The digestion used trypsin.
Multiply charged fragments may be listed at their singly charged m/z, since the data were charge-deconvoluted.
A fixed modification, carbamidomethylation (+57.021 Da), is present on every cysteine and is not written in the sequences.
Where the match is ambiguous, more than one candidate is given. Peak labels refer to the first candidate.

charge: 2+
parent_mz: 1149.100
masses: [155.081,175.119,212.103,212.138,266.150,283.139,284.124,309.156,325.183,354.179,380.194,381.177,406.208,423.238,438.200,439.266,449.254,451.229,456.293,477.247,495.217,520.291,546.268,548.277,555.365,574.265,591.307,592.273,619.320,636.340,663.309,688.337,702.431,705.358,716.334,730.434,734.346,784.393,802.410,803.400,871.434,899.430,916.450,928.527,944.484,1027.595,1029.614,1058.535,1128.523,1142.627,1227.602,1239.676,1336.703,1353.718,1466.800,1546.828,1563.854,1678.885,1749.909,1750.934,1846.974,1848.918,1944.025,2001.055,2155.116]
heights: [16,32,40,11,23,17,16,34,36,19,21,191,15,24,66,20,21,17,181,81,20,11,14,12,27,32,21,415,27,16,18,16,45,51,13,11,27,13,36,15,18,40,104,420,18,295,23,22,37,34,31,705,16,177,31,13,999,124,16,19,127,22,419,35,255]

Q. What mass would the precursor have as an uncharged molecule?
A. 2296.185 Da = 2 × (m/z − 1.00728).

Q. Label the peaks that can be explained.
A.
PG internal: 155.081
y1: 175.119
NP internal: 212.103
a3: 212.138
PPA internal: 266.150
APGG internal: 283.139
PAD internal: 284.124
PGGP internal: 309.156
b5: 354.179
PPAD internal: 381.177
PGGPP internal: 406.208
a6: 423.238
y4-NH3: 439.266
b6: 451.229
y4: 456.293
PGGPPA internal: 477.247
y5: 555.365
b8: 619.320
PLNPDV internal: 636.340
y6: 702.431
b9-H2O: 716.334
b9: 734.346
y8: 928.527
b11: 944.484
y9: 1027.595
b12: 1058.535
y10: 1142.627
y11: 1239.676
y12-NH3: 1336.703
y12: 1353.718
y13: 1466.800
y14-NH3: 1546.828
y14: 1563.854
y15: 1678.885
y16: 1749.909
y17: 1846.974
y18: 1944.025
y19: 2001.055
y21: 2155.116

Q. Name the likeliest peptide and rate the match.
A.
- AAPGGPPADPLNPDVPEFVPLAR, probability 0.99

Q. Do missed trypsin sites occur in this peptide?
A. It has none.

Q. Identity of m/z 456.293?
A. The signal at m/z 456.293 corresponds to y4, namely the last 4 residues (PLAR), charge 1+.